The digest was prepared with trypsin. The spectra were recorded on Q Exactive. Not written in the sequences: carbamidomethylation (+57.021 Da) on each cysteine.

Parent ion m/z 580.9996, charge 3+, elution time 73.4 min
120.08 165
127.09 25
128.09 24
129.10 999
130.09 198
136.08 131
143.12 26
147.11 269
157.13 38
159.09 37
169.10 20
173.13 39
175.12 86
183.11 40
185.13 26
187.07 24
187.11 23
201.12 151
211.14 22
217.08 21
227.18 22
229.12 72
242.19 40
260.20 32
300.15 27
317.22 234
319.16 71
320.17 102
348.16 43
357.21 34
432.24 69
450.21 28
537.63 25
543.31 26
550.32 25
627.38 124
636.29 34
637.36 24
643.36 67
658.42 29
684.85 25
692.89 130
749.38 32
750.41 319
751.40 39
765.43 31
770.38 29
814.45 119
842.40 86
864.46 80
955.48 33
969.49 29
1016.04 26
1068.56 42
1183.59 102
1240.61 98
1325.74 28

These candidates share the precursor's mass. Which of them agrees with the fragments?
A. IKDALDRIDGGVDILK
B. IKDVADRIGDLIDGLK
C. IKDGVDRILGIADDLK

Final answer: B, IKDVADRIGDLIDGLK. For the b and y ions, the match counts are 9 for A, 12 for B and 7 for C.

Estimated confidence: 99%
Explained peaks:
y1-H2O: 129.10
y1-NH3: 130.09
y1: 147.11
b2: 242.19
y2: 260.20
y3: 317.22
b3: 357.21
y4: 432.24
y10(2+): 550.32
y12(2+): 643.36
y6: 658.42
y13(2+): 692.89
y14(2+): 750.41
y15(2+): 814.45